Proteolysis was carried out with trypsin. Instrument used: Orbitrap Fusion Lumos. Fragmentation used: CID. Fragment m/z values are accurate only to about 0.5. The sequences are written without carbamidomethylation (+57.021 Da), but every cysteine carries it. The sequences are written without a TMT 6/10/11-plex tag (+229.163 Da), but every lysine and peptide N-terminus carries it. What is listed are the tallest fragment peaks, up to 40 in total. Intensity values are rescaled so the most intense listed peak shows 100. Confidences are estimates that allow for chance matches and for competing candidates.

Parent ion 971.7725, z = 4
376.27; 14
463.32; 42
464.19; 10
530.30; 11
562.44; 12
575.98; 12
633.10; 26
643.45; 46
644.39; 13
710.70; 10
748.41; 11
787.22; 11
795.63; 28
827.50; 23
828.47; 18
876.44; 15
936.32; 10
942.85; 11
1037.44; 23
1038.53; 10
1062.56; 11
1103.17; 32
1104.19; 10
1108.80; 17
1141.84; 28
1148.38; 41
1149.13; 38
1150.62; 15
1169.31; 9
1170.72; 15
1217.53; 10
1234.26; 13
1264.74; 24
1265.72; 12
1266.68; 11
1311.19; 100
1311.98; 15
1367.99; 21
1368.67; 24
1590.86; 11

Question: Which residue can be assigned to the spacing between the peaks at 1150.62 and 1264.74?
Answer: Gap 114.12: asparagine (N), residue mass 114.04.

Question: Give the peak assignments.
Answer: y1 +K 376.27 | y2 +S 463.32 | y3 +V 562.44 | y5 +DA 748.41 | y6 +Q 876.44 | y7 +W 1062.56 | y17^2+ 1148.38 | y21^2+ 1367.99 | b4 530.30 | b5 +L 643.45 | b7 +PS 827.50 | b10 +PIL 1150.62 | b10^2+ 575.98 | b11 +N 1264.74 | b11^2+ 633.10 | b14^2+ +PDI 795.63 | b19^2+ 1103.17 | y2 M+1 464.19 | b5 M+1 644.39 | b11 M+1 1265.72

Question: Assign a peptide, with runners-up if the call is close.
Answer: SAAALPSPILNPDIPYNQLFINNEWQDAVSK
Est. probability: 99%

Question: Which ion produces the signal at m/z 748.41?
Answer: The peak at m/z 748.41 is assigned to y5, which represents the last 5 residues (DAVSK), charge 1+.